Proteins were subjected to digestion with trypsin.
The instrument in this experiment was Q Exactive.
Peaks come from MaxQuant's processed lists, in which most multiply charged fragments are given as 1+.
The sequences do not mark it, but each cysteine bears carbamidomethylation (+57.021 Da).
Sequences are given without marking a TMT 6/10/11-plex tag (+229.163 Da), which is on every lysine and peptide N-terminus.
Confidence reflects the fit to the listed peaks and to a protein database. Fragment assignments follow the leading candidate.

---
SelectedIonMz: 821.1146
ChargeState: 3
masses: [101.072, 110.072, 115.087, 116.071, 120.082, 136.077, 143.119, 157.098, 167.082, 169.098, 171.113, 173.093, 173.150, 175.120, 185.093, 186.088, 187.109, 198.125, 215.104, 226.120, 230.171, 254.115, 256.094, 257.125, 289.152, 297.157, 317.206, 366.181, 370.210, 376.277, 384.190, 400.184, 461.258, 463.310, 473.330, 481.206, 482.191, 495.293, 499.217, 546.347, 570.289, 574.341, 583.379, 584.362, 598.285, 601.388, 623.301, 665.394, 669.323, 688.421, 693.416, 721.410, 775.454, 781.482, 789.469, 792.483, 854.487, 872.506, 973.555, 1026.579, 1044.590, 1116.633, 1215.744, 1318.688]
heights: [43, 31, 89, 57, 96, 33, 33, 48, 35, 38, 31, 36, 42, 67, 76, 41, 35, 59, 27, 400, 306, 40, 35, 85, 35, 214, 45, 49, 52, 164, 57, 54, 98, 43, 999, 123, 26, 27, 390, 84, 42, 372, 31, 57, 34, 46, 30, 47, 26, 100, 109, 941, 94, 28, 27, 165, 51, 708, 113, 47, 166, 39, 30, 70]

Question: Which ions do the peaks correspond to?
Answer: 473.330 y2; 721.410 b5; 872.506 y6; 226.120 internal-PQ; 499.217 internal-PQASD; 574.341 b4; 230.171 tag ion; 297.157 internal-PQA; 1044.590 y8; 376.277 y1; 973.555 y7; 693.416 a5; 688.421 y4; 461.258 b3; 120.082 imm F; 775.454 y5; 546.347 a4; 185.093 internal-PS; 1318.688 b11; 198.125 internal-PQ-CO; 584.362 y3-NH3; 384.190 internal-PQAS; 400.184 internal-PSSQ; 157.098 internal-PS-CO; 1026.579 y8-H2O; 601.388 y3; 317.206 b1; 101.072 imm Q; 1116.633 b9; 173.093 internal-AT; 187.109 internal-DV-CO; 167.082 internal-PS-H2O; 598.285 internal-PQASDV; 143.119 internal-GI-CO; 583.379 y3-H2O; 171.113 internal-GI; 215.104 internal-DV

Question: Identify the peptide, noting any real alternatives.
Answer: SSGIFVPQASDVATPSSQPK
How sure: high, 99%

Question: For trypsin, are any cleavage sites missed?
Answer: No.

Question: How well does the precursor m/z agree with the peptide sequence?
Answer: Expected m/z 821.1161; deviation -1.9 ppm.

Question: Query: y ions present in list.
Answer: y1, y2, y3, y4, y5, y6, y7 and y8.